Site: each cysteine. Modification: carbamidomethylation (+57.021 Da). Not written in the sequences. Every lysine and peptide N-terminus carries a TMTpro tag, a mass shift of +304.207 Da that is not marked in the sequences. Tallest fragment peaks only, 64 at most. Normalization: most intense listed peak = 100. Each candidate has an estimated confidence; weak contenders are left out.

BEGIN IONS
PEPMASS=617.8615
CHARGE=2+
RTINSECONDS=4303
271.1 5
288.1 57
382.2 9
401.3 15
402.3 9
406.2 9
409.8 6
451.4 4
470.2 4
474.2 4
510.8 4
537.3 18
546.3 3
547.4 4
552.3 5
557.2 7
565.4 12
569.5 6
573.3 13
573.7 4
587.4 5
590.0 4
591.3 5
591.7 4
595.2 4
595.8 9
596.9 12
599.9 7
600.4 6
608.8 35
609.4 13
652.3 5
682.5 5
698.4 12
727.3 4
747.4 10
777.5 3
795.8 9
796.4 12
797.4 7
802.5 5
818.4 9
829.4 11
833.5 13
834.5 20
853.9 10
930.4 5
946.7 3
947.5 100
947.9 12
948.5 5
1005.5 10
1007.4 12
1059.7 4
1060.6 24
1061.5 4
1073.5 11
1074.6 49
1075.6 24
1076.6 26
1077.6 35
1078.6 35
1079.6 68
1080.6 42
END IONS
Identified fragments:
288.1 → y2
698.4 → y6
829.4 → y7
406.2 → b1
537.3 → b2
747.4 → b4
818.4 → b5
947.5 → b6
1060.6 → b7
271.1 → y2-NH3
470.2 → y4-H2O
608.8 → p-H2O²⁺
1061.5 → b7 isotope
Peptide candidates:
1. TMPLAELR | 99%
Elemental formula: C48[13C]7H96N12[15N]2O15S
Precursor mass error: +0.7 ppm
Share of listed intensity explained: 33%
Species: Streptomyces formicae
Order taken from the database: P3-L4

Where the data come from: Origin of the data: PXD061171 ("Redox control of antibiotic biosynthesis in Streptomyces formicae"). The sample comes from Streptomyces formicae. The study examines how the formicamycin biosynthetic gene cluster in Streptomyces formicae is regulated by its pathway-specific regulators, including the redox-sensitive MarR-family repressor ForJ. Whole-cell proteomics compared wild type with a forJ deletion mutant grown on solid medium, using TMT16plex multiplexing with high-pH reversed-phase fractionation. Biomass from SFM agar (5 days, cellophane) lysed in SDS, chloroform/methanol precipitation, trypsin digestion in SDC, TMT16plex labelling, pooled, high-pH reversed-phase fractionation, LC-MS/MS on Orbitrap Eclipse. Experimental condition: material: whole-cell biomass; medium: SFM agar; time: 5 days growth. Digestion of the proteins employed trypsin. Acquired on Orbitrap Eclipse with CID. Fragment tolerance: 0.5 m/z.